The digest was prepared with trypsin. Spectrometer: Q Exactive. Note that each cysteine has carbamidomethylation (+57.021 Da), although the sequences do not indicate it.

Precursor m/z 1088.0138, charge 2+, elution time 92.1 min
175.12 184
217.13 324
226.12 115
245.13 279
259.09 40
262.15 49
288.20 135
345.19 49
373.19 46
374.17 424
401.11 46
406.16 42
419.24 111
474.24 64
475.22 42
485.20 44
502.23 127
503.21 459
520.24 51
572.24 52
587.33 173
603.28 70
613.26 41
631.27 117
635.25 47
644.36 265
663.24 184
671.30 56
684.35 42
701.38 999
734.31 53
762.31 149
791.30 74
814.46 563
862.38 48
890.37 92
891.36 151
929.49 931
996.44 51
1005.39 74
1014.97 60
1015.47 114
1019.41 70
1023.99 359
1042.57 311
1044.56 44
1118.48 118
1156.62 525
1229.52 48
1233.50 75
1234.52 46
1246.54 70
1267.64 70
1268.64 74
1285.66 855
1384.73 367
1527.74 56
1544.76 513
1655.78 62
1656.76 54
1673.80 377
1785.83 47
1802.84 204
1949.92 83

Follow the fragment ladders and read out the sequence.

The neutral mass calculated from the precursor m/z 1088.0138 and charge 2+ is 2174.013 Da.

y-ion ladder, read starting at the C-terminus, from H2O plus a proton (19.018):
y1 175.12: +156.10 = R
y2 288.20: +113.08 = L/I
y3 419.24: +131.04 = M
y5 587.33: +168.09 = maybe A + P; order not shown
y6 644.36: +57.03 = G
y7 701.38: +57.02 = G
y8 814.46: +113.08 = L/I
y9 929.49: +115.03 = D
y10 1042.57: +113.08 = L/I
y11 1156.62: +114.05 = N
y12 1285.66: +129.04 = E
y13 1384.73: +99.07 = V
y14 1544.76: +160.03 = C(+57.02)
y15 1673.80: +129.04 = E
y16 1802.84: +129.04 = E
y17 1949.92: +147.08 = F
From the last y ion to the whole peptide (MH+): 225.10 = maybe P + Q; order not shown

b series, reading in from the N-terminus, initial value a proton (1.007):
b? 226.12: +225.11 = maybe P + Q; order not shown
b? 373.19: +147.07 = F
b? 502.23: +129.04 = E
b? 631.27: +129.04 = E
b? 791.30: +160.03 = C(+57.02)
b? 890.37: +99.07 = V
b? 1019.41: +129.04 = E
b? 1246.54: +227.13 = maybe A + R, or L/I + N, or Q + V; order not shown

Sequence with mass gaps: [gap 225.11]FEECVENLDLGG[gap 168.09]MLR. L is written for L/I.

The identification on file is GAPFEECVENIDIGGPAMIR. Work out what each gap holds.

225.11: GAP, 225.111 by calculation
168.09: PA, 168.090 by calculation
Its calculated mass is 2174.014 Da, and the precursor gives 2174.013.

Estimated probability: 99%
Peaks accounted for:
y1	175.12
y2	288.20
y3	419.24
y5	587.33
y6	644.36
y7	701.38
y8	814.46
y9	929.49
y10	1042.57
y11	1156.62
y12	1285.66
y13	1384.73
y14	1544.76
y15	1673.80
y16	1802.84
y17	1949.92
y18++	1023.99
b3	226.12
b4	373.19
b5	502.23
b6	631.27
b7	791.30
b8	890.37
b9	1019.41
b11	1246.54
y7-NH3	684.35
y12-H2O	1267.64
y14-NH3	1527.74
y15-H2O	1655.78
y15-NH3	1656.76
y18-H2O++	1014.97
y18-NH3++	1015.47
b6-H2O	613.26
b11-NH3	1229.52
a4	345.19
a5	474.24
a6	603.28
a8	862.38
int(PF-CO)	217.13
int(PF)	245.13
int(EE)	259.09
int(PFE)	374.17
int(FEE)	406.16
int(PFEE)	503.21
int(PFEEC)	663.24
int(PFEECV)	762.31
y12-H2O iso1	1268.64